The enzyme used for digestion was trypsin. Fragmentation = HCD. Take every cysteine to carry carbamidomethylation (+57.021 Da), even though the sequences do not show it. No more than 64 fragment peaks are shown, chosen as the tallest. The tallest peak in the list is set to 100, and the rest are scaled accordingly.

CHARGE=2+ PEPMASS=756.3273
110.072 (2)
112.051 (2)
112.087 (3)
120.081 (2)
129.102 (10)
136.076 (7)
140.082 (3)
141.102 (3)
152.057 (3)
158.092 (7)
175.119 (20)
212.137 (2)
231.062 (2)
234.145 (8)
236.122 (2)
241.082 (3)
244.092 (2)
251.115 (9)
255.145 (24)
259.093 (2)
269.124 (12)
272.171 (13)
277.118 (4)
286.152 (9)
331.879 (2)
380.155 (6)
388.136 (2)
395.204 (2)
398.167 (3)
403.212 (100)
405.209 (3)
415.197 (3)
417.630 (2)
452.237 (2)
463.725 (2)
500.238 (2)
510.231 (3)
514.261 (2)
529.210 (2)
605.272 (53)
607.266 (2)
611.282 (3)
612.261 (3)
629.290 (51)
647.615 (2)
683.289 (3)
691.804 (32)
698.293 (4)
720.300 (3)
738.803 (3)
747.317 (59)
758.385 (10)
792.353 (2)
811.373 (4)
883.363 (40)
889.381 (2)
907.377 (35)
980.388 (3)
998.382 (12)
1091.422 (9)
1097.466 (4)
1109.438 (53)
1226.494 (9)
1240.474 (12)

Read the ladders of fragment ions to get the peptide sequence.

Precursor m/z = 756.3273, charge = 2+, neutral mass = 1510.640 Da.

y series (read from the C-terminus; start 19.018, water plus a proton):
y1 175.119: +156.101 = R
y2 272.171: +97.052 = P
y3 403.212: +131.041 = M
y5 605.272: +202.060 = a mass that would fit A + M, or D + S
y6 720.300: +115.028 = D
y7 883.363: +163.063 = Y
y8 998.382: +115.019 = D
y9 1097.466: +99.084 = V
y10 1226.494: +129.028 = E
Step from the last y ion to MH+: 285.15 = a mass that would fit E + R, or V + W

b ladder, read from the N-terminal end, beginning with a proton (1.007):
b2 286.152: +285.145 = a mass that would fit E + R, or V + W
b3 415.197: +129.045 = E
b4 514.261: +99.064 = V
b5 629.290: +115.029 = D
b6 792.353: +163.063 = Y
b7 907.377: +115.024 = D
b9 1109.438: +202.061 = a mass that would fit A + M, or D + S
b10 1240.474: +131.036 = M
Delta mass, final b ion to full peptide (MH+ minus water): 253.16 = a mass that would fit P + R

Putting the steps together: (285.145 Da)EVDYD(202.061 Da)MPR. This is not a full sequence.

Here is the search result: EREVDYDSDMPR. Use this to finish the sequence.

285.145 = ER (calculated 285.144)
202.061 = SD (calculated 202.059)
The peptide's calculated mass is 1510.636 Da.

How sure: almost certain
Fragment ions: [(112.087, "immonium R-NH3"), (136.076, "immonium Y"), (158.092, "y1-NH3"), (175.119, "y1"), (255.145, "y2-NH3"), (269.124, "b2-NH3"), (272.171, "y2"), (286.152, "b2"), (398.167, "b3-NH3"), (403.212, "y3"), (415.197, "b3"), (514.261, "b4"), (605.272, "y5"), (611.282, "b5-H2O"), (612.261, "b5-NH3"), (629.290, "b5"), (683.289, "y11-NH3²⁺"), (691.804, "y11²⁺"), (720.300, "y6"), (747.317, "parent-H2O²⁺"), (792.353, "b6"), (883.363, "y7"), (889.381, "b7-H2O"), (907.377, "b7"), (980.388, "y8-H2O"), (998.382, "y8"), (1091.422, "b9-H2O"), (1097.466, "y9"), (1109.438, "b9"), (1226.494, "y10"), (1240.474, "b10")]